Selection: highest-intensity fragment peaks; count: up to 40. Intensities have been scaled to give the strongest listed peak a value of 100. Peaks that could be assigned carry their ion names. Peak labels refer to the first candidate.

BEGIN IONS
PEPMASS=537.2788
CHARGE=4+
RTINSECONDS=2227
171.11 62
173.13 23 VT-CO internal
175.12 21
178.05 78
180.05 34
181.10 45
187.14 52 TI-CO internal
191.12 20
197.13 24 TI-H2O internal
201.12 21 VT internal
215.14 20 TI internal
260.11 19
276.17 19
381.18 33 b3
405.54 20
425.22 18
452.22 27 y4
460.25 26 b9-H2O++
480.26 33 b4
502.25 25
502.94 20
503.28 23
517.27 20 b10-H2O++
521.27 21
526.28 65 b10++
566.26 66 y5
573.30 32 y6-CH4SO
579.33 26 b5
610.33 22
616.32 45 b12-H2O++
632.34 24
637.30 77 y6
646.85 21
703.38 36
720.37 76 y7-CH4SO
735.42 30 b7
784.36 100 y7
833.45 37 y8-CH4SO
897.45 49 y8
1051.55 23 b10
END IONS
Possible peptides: {"DKHVVGVTTNPTIFANAM(+15.99)SK": 0.99}
PTMs: oxidation on M18
Error: -1.3 ppm
Share of listed intensity explained: 63%
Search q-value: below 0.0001
Protein match: Transaldolase (tal, A0A9R0NVB3)
Position in protein: 37-56
Protein's organism: Amycolatopsis mediterranei
Observed mass: 2145.086 Da

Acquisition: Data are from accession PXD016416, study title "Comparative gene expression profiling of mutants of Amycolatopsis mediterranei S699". Source organism: Amycolatopsis mediterranei S699. Proteome profiling compares wild type Amycolatopsis mediterranei S699 with the mutant DCO#34, which produces 24-desmethylrifamycin B, at 42 h and 96 h of growth to study how rifamycin and its analog are made. A strain that does not produce the analog serves as negative control. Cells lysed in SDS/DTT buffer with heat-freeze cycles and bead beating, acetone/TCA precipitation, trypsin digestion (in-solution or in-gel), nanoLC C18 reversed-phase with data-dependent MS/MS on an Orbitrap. enzyme=trypsin. The measurements were made on Q Exactive.